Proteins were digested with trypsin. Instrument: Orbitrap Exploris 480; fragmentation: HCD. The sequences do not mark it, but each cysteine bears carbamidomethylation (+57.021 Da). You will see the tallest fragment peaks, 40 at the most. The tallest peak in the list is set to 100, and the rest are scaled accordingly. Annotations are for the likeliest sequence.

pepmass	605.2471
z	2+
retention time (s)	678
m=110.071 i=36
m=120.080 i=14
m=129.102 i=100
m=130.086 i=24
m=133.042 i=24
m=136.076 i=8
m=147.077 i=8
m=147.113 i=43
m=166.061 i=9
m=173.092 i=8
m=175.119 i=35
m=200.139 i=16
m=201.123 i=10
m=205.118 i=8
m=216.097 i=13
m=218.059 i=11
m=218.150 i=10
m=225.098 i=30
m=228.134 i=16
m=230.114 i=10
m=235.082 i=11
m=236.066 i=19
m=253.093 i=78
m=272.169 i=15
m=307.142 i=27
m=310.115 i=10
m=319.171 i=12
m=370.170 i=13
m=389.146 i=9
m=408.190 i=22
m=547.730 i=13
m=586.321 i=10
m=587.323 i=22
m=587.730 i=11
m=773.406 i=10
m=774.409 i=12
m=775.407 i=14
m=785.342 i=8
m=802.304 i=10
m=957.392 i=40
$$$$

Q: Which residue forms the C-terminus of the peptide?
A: K, that is, lysine.

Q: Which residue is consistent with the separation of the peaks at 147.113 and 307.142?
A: The gap equals 160.029 and corresponds to cysteine (C) with carbamidomethylation, which has a residue mass of 160.031.

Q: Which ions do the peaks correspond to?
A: 147.113 [y1] | 307.142 [y2] | 408.190 [y3] | 785.342 [y6] | 957.392 [y8] | 547.730 [y9^2] | 253.093 [b2] | 310.115 [b3] | 802.304 [b7] | 129.102 [y1-18] | 130.086 [y1-17] | 235.082 [b2-18] | 225.098 [a2] | 110.071 [imm(H)] | 120.080 [imm(F)] | 133.042 [imm(C(cam))]

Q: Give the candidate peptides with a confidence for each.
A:
  DHGDTFETCK: very high

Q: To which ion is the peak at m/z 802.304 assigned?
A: The ion observed at m/z 802.304 is b7. It represents the first 7 residues (DHGDTFE), charge 1+.

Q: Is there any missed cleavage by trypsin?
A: It has none.